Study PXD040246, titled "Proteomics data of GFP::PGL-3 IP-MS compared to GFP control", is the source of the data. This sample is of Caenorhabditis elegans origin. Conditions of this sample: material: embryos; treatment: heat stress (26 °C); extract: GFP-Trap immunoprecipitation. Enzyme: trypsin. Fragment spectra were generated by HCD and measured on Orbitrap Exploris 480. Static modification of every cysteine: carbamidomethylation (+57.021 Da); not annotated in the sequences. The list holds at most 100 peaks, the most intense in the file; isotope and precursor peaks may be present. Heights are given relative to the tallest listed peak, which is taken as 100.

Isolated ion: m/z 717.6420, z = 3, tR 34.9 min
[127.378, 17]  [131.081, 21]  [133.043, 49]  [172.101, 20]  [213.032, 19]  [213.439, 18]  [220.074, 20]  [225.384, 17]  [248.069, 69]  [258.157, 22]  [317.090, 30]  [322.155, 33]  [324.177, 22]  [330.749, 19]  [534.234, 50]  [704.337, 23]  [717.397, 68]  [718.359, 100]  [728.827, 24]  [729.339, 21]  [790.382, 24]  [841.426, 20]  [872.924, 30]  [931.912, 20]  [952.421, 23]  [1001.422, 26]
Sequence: SCCTSVNEVICHGIPDM(ox)R, probability 0.90
Formula: C84H139N27O31S4 | Theoretical neutral mass: 2149.9013 Da | Mass error: +1.3 ppm | Backbone bonds with an ion: 6 of 17 | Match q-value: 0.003 | Species: Caenorhabditis elegans | Precursor neutral mass: 2149.904 Da | Residues whose order the peaks leave open: S1-C2, C3-V6, N7-I10, C11-H12, G13-I14, P15-D16, M17-R18
Assigned peaks: 133.043 (C(cam) immonium), 220.074 (a2), 248.069 (b2), 258.157 (y2-CH4SO), 322.155 (y2), 534.234 (y4), 704.337 (y6), 728.827 (y12++), 952.421 (y16++), 1001.422 (y8)